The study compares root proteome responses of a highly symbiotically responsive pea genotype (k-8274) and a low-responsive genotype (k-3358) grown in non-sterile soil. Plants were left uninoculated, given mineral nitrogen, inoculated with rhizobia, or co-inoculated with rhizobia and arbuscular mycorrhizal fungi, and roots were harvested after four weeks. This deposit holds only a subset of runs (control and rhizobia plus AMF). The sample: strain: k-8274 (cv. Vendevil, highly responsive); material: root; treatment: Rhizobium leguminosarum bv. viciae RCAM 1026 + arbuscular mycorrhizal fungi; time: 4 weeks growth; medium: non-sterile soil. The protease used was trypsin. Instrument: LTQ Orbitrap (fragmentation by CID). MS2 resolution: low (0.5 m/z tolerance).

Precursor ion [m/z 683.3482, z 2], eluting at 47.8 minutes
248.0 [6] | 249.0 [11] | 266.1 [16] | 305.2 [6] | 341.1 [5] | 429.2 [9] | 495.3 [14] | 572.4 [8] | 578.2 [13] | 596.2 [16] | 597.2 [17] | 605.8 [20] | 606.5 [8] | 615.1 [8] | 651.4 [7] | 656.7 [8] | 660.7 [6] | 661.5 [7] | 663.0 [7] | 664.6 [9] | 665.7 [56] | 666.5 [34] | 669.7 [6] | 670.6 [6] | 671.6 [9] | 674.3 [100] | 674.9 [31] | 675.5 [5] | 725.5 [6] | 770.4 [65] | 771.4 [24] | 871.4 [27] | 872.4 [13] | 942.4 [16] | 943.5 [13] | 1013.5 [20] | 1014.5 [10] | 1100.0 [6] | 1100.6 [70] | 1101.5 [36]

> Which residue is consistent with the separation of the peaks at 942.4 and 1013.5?
With a residue mass of 71.0, alanine (A) matches the gap of 71.1.

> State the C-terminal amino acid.
Arginine, R.

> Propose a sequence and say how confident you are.
HQSAATPTPTAGAR 0.99

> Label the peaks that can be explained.
248.0 (b2-18), 249.0 (b2-17), 266.1 (b2), 495.3 (b5), 572.4 (y6), 578.2 (b6-18), 596.2 (b6), 605.8 (y13-18(2+)), 674.3 (parent-18(2+)), 770.4 (y8), 771.4 (y8 M+1), 871.4 (y9), 872.4 (y9 M+1), 942.4 (y10), 1013.5 (y11), 1014.5 (y11 M+1), 1100.6 (y12), 1101.5 (y12 M+1)

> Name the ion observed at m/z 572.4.
Peak at m/z 572.4, assigned y6: the last 6 residues (PTAGAR), charge 1+.

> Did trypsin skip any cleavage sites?
Zero missed sites.

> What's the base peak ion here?
You are looking at parent-18(2+) at m/z 674.3, which corresponds to the whole peptide after loss of water.